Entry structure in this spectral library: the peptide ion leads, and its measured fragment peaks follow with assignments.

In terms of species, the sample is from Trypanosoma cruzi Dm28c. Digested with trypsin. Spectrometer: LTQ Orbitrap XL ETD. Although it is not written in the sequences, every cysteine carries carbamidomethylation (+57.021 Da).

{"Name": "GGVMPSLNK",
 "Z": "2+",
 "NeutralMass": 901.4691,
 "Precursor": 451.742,
 "peaks": [[147.102,1],[158.148,1],[169.084,1],[186.168,2],[214.038,22],[231.133,2,"y(4)++"],[252.066,3],[261.241,2],[269.089,20],[270.152,3],[287.168,2],[300.075,3],[317.076,12],[318.170,2],[344.216,1],[345.165,36,"b(4)"],[360.019,1],[360.940,1],[362.080,1],[374.077,1],[388.273,2],[394.718,8,"y(7)++"],[396.465,1],[405.188,2],[406.193,2],[407.256,1],[411.186,1],[414.262,1],[416.217,2],[419.037,2],[420.020,2],[423.284,1],[424.353,1],[461.255,2,"y(4)"],[529.534,1],[540.330,2,"y(5)-H2O"],[541.389,3],[542.346,1],[558.318,100,"y(5)"],[642.398,3],[671.409,1],[675.401,1],[689.332,30,"y(6)"],[690.293,10],[756.377,2,"b(8)"],[788.563,1]]}
ID confidence: 95%